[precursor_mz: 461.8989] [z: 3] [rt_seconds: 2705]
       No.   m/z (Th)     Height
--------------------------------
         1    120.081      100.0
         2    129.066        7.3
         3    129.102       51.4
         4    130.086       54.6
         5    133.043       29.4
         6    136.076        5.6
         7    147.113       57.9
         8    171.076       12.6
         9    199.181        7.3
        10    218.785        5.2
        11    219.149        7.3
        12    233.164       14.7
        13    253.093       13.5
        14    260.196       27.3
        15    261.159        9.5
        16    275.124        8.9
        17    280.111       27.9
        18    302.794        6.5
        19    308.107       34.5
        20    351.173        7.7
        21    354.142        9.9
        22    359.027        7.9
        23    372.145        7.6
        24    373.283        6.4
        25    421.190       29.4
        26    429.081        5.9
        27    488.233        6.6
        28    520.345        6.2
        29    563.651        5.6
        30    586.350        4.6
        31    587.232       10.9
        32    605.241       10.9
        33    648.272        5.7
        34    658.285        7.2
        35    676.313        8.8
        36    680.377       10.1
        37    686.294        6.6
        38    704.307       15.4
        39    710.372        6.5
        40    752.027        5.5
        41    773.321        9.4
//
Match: TDHHGGVC(cam)FLIK
Estimated confidence: 99%
Modifications: carbamidomethylation on C8; Theoretical neutral mass: 1382.6765 Da; Precursor mass error: -1.2 ppm; Cleavages seen: 7 of 11; Protein match: tRNA/rRNA methyltransferase (PMI0401, B4EUY2); Species: Proteus mirabilis
Marked peaks: F immonium (120.08) | y1-H2O (129.10) | y1-NH3 (130.09) | C(cam) immonium (133.04) | y1 (147.11) | internal FL-CO (233.16) | internal DH (253.09) | y2 (260.20) | internal FL (261.16) | internal HH (275.12) | internal C(cam)F-CO (280.11) | internal C(cam)F (308.11) | b3 (354.14) | y3 (373.28) | internal C(cam)FL (421.19) | y4 (520.35) | b6-H2O (587.23) | b6 (605.24) | a7 (676.31) | y5 (680.38) | b7-H2O (686.29) | b7 (704.31)

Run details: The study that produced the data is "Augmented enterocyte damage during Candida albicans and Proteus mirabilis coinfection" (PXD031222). Species listed for the study: Candida albicans and Proteus mirabilis HI4320. Experimental condition: strain: HI4320; medium: KBM cell culture medium; treatment: none (unconditioned medium); time: 5 h. For digestion, trypsin was used. MS/MS acquired on Q Exactive HF.